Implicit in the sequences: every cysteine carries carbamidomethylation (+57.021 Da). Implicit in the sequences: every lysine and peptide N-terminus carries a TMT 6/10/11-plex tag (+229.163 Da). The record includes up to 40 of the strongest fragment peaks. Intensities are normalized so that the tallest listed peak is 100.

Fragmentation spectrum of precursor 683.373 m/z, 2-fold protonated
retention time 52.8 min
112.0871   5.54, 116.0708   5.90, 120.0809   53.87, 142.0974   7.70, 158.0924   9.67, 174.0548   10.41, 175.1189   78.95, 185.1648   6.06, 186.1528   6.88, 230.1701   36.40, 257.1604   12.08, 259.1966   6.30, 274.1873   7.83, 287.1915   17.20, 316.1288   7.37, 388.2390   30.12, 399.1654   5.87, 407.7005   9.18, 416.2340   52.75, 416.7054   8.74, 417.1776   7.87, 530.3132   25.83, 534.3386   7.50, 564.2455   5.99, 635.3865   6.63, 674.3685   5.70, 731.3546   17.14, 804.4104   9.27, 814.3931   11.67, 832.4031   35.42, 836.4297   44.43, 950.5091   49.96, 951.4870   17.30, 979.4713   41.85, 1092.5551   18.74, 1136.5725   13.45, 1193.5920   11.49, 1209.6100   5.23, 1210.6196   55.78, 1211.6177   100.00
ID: GEPW[Dioxidation]TFLVR
Probability correct: 90%
Calculated mass: 1364.7291 Da | Matched intensity: 67% | Bond coverage: 7 of 8 | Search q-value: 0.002 | Protein's organism: Rattus norvegicus | Precursor neutral mass: 1364.731 Da | Residues whose order the peaks leave open: P3-W4
Interpreted peaks: y1 at 175.1189; imm(F) at 120.0809; b2 at 416.2340; y7 at 950.5091; y6-17 at 836.4297; b6 at 979.4713; tag ion at 230.1701; b5 at 832.4031; a2 at 388.2390; b7 at 1092.5551; b1 at 287.1915; b4 at 731.3546; y2-17 at 257.1604; b5-18 at 814.3931; y1-17 at 158.0924; a5 at 804.4104; int(PW[Dioxidation]T) at 417.1776; y2 at 274.1873; y4 at 534.3386; int(PW[Dioxidation]) at 316.1288; y5 at 635.3865; a1 at 259.1966; int(PW[Dioxidation]TF) at 564.2455; int(PW[Dioxidation]T-18) at 399.1654; parent-18(2+) at 674.3685; imm(R-17) at 112.0871

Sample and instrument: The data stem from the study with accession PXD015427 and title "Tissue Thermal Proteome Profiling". Biological source: Rattus norvegicus. The sample was digested using trypsin. The fragmentation method was HCD, and the measurements were made on Q Exactive.